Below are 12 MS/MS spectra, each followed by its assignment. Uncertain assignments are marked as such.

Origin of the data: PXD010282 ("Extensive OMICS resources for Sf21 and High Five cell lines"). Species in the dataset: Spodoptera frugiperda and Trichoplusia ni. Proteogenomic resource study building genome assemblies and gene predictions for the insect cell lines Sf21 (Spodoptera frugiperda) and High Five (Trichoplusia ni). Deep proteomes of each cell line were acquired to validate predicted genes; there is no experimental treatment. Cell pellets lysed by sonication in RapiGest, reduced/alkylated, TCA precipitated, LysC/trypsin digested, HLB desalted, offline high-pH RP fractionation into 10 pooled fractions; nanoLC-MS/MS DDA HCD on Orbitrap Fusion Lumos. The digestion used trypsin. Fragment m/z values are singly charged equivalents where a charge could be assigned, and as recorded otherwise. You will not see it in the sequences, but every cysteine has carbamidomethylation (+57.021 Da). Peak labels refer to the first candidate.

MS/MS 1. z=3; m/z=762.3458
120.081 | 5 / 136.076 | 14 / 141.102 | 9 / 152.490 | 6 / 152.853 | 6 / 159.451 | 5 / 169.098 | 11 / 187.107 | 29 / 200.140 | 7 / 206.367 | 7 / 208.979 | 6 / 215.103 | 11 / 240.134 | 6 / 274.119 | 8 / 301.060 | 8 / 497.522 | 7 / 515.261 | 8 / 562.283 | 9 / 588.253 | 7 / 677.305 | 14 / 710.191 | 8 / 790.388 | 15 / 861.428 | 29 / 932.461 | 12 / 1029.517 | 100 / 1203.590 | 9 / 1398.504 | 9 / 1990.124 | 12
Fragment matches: y9 (1029.517) | y7 (861.428) | a2 (187.107) | y6 (790.388) | imm Y (136.076) | y5 (677.305) | y8 (932.461) | b2 (215.103) | int(AP) (169.098) | int(AP-CO) (141.102) | y4 (562.283) | y9++ (515.261) | int(APA) (240.134)
Candidate: DVMDMNNLSYAPAALDMQQR isolated at M+2 [fairly confident]
Monoisotopic mass: 2282.0130 Da | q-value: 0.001 | Neutral mass: 2284.016 Da (M+2 peak)

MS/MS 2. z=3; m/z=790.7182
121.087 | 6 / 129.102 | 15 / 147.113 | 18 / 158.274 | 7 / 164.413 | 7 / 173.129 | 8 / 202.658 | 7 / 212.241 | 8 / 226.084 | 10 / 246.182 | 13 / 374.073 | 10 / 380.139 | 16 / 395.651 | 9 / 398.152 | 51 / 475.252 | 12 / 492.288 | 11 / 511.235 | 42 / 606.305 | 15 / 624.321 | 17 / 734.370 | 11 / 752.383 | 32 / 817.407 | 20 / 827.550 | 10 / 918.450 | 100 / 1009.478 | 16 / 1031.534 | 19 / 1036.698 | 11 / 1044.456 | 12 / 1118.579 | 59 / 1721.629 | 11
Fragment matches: y8 (918.450) | y10 (1118.579) | b3 (398.152) | b4 (511.235) | b6 (752.383) | y7 (817.407) | y9 (1031.534) | y1 (147.113) | b5 (624.321) | b8 (1009.478) | b3-H2O (380.139) | b5-H2O (606.305) | y1-H2O (129.102) | y2 (246.182) | y4 (475.252) | b6-H2O (734.370)
Candidate: EMHILQQENQSLTNDLNDVK isolated at M+1 [confident]
Monoisotopic mass: 2368.1329 Da | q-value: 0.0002 | Neutral mass: 2369.133 Da (M+1 peak)

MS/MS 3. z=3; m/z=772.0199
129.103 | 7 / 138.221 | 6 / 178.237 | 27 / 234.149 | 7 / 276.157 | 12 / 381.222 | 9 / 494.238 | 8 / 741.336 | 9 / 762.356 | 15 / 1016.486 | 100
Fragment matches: y10 (1016.486) | y2 (276.157) | b5 (494.238) | y1-H2O (129.103)
Candidate: LAGHDLEGDDHHPELSAGADEK isolated at M+1 [tentative]
Neutral mass: 2313.038 Da (M+1 peak)

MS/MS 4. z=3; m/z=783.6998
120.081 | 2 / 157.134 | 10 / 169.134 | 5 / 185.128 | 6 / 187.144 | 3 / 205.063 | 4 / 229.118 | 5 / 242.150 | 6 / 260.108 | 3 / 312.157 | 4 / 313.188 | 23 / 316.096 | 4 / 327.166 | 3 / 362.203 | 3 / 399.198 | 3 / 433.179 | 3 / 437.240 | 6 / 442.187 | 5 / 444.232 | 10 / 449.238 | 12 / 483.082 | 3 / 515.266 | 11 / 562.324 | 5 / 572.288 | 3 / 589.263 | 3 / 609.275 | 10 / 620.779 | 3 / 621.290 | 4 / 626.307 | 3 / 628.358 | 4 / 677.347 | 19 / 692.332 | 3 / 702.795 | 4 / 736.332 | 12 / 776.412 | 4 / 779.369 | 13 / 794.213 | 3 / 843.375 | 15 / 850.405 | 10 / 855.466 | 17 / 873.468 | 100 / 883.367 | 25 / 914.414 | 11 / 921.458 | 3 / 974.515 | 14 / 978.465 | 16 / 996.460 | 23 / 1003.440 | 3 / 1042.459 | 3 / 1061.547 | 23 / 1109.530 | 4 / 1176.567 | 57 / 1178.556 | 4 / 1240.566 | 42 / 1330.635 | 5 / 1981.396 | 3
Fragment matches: y12-CH4SO (1176.567) | y12 (1240.566) | b7 (883.367) | b8 (996.460) | y10-CH4SO (978.465) | y7 (843.375) | y7-CH4SO (779.369) | y8 (914.414) | y5 (609.275) | a2 (157.134) | y8-CH4SO (850.405) | b4 (444.232) | b2 (185.128) | b9 (1109.530) | y10 (1042.459) | int(PTGA) (327.166) | y12++ (620.779) | imm F (120.081)
Candidate: LAMQEFM[Dioxidation]ILPTGAASFSEAM[Oxidation]R [doubtful]
Neutral mass: 2348.078 Da

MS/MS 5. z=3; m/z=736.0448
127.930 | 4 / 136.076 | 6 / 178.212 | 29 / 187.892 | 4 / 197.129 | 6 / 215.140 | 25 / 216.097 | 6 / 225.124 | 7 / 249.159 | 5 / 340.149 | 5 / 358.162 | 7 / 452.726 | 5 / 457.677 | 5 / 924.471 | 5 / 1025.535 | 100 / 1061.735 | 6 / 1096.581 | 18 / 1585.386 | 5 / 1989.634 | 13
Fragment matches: y9 (1025.535) | a2 (215.140) | y10 (1096.581) | b3 (358.162) | b2-H2O (225.124) | imm Y (136.076) | int(SQ) (216.097) | y16++ (924.471) | b3-H2O (340.149)
Candidate: EIDLYSQFLAPPDKIGENR isolated at M+1 [tentative]
Neutral mass: 2205.113 Da (M+1 peak)

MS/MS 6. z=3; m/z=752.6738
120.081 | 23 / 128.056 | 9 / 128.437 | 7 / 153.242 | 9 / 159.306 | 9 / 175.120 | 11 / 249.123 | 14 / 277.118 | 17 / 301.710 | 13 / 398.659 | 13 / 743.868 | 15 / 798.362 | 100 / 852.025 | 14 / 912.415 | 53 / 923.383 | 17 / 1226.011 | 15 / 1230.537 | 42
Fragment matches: y6 (798.362) | y7 (912.415) | b11 (1230.537) | imm F (120.081) | b2 (277.118) | a2 (249.123) | y1 (175.120)
Candidate: FEAALHSAQCDINPMTYMR isolated at M+1 [fairly confident]
Monoisotopic mass: 2253.9969 Da | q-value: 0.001 | Neutral mass: 2255.000 Da (M+1 peak)

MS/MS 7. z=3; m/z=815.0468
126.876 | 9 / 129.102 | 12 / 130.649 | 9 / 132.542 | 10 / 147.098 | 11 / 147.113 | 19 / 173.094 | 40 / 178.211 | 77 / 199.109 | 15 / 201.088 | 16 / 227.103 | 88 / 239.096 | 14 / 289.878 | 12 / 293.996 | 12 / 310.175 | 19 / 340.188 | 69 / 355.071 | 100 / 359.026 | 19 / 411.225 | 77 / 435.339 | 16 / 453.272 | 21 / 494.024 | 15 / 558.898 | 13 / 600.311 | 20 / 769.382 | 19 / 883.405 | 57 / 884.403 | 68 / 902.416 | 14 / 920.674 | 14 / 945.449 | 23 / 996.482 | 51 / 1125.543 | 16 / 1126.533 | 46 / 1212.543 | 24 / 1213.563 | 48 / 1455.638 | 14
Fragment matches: y3 (411.225) | int(PEI) (340.188) | y7 isotope (884.403) | y7 (883.405) | y8 (996.482) | b11-NH3 (1213.563) | a2 (173.094) | y10 (1212.543) | int(PEII) (453.272) | y2 (310.175) | y1 (147.113) | b2 (201.088) | y9 (1125.543) | y1-H2O (129.102)
Candidate: AEPEIIM[Oxidation]STNQSEIDEDITYK isolated at M+1 [fairly confident]
Monoisotopic mass: 2441.1156 Da | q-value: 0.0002 | Neutral mass: 2442.119 Da (M+1 peak)

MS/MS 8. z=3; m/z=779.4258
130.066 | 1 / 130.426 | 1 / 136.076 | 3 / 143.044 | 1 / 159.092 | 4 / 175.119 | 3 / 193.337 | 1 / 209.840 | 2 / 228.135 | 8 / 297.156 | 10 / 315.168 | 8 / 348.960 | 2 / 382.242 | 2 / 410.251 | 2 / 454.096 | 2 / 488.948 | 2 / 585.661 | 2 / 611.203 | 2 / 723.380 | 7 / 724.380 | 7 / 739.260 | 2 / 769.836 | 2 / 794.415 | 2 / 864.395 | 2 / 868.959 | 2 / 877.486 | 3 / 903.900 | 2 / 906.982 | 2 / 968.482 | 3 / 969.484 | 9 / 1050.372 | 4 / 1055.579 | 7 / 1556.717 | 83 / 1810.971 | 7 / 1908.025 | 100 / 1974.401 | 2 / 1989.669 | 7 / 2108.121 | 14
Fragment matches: y18 (1908.025) | y20 (2108.121) | b3-H2O (297.156) | b3 (315.168) | b2 (228.135) | y17 (1810.971) | y1 (175.119) | b9 (877.486) | y16-NH3++ (868.959)
Candidate: VQSLPGPPTEVRPSEITATTVR isolated at M+1 [fairly confident]
Monoisotopic mass: 2334.2543 Da | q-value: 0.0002 | Neutral mass: 2335.256 Da (M+1 peak)

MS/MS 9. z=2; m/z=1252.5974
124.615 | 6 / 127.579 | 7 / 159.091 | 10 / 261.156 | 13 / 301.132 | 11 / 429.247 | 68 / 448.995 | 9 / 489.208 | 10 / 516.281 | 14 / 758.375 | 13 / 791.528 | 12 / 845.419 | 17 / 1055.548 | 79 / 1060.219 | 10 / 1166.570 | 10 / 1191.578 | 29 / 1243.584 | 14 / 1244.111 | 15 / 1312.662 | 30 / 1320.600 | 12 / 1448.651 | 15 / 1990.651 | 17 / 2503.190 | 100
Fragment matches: prec (2503.190) | y10 (1055.548) | y4 (429.247) | y12 (1312.662) | y8 (845.419) | b12 (1448.651) | prec-NH3++ (1243.584) | y5 (516.281) | y2 (261.156) | y7 (758.375) | b11 (1320.600) | int(WN) (301.132) | y11-NH3 (1166.570) | b4 (489.208) | imm W (159.091)
Candidate: TSWNMTENKVEQPLSNQSPANK isolated at M+1 [fairly confident]
Monoisotopic mass: 2502.1809 Da | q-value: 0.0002 | Neutral mass: 2503.180 Da (M+1 peak)

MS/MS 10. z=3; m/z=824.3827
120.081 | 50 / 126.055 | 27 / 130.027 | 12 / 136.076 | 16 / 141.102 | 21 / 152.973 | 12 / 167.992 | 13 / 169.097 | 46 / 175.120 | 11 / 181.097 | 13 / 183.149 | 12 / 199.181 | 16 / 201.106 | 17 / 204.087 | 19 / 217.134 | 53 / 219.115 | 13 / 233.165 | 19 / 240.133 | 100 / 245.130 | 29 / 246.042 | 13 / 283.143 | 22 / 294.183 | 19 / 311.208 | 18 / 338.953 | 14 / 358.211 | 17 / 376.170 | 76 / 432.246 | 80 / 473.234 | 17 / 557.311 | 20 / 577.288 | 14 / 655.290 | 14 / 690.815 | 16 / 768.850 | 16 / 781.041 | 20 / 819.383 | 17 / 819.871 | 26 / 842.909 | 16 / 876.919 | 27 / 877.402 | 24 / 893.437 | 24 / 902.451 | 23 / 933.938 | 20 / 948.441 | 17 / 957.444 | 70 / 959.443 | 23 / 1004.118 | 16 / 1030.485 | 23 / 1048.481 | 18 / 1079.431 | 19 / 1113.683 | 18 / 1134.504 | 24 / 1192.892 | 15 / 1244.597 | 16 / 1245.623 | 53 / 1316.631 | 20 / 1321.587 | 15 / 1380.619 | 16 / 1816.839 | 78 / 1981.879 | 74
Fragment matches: b3 (376.170) | y17 (1981.879) | y7 (957.444) | imm F (120.081) | y7-CH4SO (893.437) | y8-CH4SO (1030.485) | y16++ (933.938) | y14++ (819.383) | int(PFI) (358.211) | a2 (201.106) | y11++ (690.815) | y11 (1380.619) | y13++ (768.850) | y10++ (655.290) | y1 (175.120)
Candidate: MPFIDTQTGVAQSHCNLFM[Oxidation]TR isolated at M+1 [fairly confident]
Monoisotopic mass: 2469.1239 Da | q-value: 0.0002 | Neutral mass: 2470.126 Da (M+1 peak)

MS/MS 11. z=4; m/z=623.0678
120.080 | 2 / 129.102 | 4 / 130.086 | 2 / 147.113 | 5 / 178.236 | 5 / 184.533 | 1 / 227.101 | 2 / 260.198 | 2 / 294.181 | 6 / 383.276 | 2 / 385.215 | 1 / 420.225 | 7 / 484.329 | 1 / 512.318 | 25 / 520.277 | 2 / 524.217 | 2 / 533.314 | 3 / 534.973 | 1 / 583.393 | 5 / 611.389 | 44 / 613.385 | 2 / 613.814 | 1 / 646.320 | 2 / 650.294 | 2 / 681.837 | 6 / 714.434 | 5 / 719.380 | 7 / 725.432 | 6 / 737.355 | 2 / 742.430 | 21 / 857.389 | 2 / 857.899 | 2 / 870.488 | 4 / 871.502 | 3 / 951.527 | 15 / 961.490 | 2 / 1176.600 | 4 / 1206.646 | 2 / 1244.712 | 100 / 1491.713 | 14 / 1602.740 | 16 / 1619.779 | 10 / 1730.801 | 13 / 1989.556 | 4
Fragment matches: b5 (611.389) | b4 (512.318) | b6 (742.430) | y14-NH3 (1602.740) | y13 (1491.713) | y15-NH3 (1730.801) | y14 (1619.779) | y6 (719.380) | y3 (420.225) | y12++ (681.837) | a5 (583.393) | y1 (147.113) | a6 (714.434) | y10 (1176.600) | y1-H2O (129.102) | b7 (870.488) | y4 (533.314) | b3 (383.276) | y13-H2O++ (737.355) | y11++ (646.320) | y1-NH3 (130.086) | y2 (260.198)
Candidate: RILEVMQQEAN[Deamidated]NTNKGEICLK [leaning]; else RILEVMQQEANN[Deamidated]TNKGEICLK [doubtful]; else RILEVMQQEANNTN[Deamidated]KGEICLK [doubtful]
Neutral mass: 2488.242 Da

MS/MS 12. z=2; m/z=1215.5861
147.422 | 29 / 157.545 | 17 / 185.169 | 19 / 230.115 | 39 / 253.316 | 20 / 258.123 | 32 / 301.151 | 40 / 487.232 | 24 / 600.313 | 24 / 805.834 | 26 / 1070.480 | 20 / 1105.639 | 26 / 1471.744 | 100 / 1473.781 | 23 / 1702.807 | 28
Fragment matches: y14 (1471.744) | b3 (301.151) | b2 (230.115) | int(AW) (258.123) | b4 (487.232) | b5 (600.313)
Candidate: TQAWIQDDPDNIVDLADVSASR isolated at M+1 [tentative]
Neutral mass: 2429.158 Da (M+1 peak)